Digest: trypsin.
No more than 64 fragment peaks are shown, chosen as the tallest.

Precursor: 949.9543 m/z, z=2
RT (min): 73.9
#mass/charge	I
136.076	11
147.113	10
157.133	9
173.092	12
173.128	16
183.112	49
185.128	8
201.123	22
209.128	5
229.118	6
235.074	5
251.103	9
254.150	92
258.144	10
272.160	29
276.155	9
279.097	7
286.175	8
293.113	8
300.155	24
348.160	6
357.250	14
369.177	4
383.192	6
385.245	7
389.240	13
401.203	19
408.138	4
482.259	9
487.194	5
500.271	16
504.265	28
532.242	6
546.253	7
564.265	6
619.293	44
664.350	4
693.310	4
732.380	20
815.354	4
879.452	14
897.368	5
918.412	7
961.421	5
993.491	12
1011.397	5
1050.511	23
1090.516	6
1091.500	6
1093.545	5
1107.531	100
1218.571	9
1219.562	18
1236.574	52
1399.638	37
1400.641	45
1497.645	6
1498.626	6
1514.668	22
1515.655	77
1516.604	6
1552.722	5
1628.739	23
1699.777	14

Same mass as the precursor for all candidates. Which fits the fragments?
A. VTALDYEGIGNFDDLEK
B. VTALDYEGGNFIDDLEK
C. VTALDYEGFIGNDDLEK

VTALDYEGGNFIDDLEK, labeled B.

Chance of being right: 99%
Marked peaks:
136.076	imm Y
147.113	y1+
157.133	internal-AL-CO
173.092	internal-TA
173.128	a2+
183.112	b2-H2O+
185.128	internal-AL
201.123	b2+
229.118	internal-LD
251.103	internal-DY-CO
254.150	b3-H2O+
258.144	y2-H2O+
272.160	b3+
276.155	y2+
279.097	internal-DY
286.175	internal-TAL
293.113	internal-YE
300.155	internal-ALD
357.250	a4+
385.245	b4+
389.240	y3+
401.203	internal-TALD
408.138	internal-DYE
482.259	b5-H2O+
500.271	b5+
504.265	y4+
619.293	y5+
732.380	y6+
879.452	y7+
993.491	y8+
1050.511	y9+
1107.531	y10+
1218.571	y11-H2O+
1236.574	y11+
1399.638	y12+
1400.641	y12+ isotope
1497.645	y13-NH3+
1514.668	y13+